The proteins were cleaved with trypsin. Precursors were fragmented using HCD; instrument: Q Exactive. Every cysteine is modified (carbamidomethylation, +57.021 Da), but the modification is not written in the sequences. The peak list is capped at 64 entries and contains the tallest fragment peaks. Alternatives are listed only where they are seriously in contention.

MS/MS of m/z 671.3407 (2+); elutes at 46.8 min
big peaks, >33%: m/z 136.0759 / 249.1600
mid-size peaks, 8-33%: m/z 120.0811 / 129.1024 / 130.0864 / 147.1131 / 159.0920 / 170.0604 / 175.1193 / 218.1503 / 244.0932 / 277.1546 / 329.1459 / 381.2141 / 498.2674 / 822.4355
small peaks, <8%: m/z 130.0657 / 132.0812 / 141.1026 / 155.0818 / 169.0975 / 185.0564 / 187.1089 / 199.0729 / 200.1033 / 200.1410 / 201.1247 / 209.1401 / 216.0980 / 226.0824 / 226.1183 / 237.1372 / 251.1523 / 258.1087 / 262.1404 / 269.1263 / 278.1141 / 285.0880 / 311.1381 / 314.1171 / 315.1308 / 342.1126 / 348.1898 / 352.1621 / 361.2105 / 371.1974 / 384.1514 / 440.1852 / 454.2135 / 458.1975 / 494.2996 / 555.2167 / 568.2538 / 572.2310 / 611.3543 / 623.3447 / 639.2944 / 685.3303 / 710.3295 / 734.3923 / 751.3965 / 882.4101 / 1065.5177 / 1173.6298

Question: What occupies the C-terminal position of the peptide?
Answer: Lysine, K.

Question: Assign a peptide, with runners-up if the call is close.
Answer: LYNEAQEIYAK
Chance of being right: 0.99
Other candidates: none

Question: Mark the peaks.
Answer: [(129.1024, "y(1)-H2O"), (130.0864, "y(1)-NH3"), (136.0759, "Y immonium"), (147.1131, "y(1)"), (200.1033, "int(AQ)"), (200.1410, "y(2)-H2O"), (201.1247, "y(2)-NH3"), (216.0980, "int(NE-CO)"), (218.1503, "y(2)"), (226.0824, "int(NE-H2O)"), (244.0932, "int(NE)"), (249.1600, "a(2)"), (258.1087, "int(QE)"), (277.1546, "b(2)"), (278.1141, "int(YN)"), (311.1381, "int(EAQ-H2O)"), (315.1308, "int(NEA)"), (329.1459, "int(EAQ)"), (348.1898, "int(IYA)"), (381.2141, "y(3)"), (494.2996, "y(4)"), (623.3447, "y(5)"), (751.3965, "y(6)"), (822.4355, "y(7)"), (1065.5177, "y(9)")]

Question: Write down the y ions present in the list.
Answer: y1, y2, y3, y4, y5, y6, y7 and y9.

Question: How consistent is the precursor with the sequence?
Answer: Calc. m/z 671.3379, error +4.2 ppm.

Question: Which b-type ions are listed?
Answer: b2.

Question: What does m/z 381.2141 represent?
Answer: m/z 381.2141 is identified as y(3), representing the last 3 residues (YAK), charge 1+.